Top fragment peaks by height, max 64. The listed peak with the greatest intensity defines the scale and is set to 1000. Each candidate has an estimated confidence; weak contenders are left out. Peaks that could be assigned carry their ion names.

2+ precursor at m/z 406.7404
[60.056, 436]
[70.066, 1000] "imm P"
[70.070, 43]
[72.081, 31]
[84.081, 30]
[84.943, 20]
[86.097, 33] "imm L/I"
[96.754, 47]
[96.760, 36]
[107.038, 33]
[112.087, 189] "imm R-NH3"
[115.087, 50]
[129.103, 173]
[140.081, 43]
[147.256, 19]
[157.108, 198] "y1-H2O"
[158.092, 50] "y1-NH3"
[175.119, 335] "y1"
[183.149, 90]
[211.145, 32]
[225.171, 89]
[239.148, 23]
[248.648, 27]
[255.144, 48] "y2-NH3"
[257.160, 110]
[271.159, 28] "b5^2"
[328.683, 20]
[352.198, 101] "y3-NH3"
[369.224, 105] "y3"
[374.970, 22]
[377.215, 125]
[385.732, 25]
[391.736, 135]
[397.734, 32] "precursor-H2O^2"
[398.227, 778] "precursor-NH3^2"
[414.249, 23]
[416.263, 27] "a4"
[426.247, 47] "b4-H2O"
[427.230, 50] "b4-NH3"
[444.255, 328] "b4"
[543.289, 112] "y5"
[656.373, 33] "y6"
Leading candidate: RLSSPPR
Estimated confidence: confident
Modifications: none
Formula: C34H61N13O10
Theoretical neutral mass: 811.4664 Da
Error: -0.2 ppm
Cleavages seen: 5 of 6
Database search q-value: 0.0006

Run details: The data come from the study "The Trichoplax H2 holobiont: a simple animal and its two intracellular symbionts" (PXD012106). Organism(s): Trichoplax sp. H2. Sample details: material: whole animals. Proteolysis: trypsin. For these measurements the instrument was Q Exactive and fragmentation was done by HCD.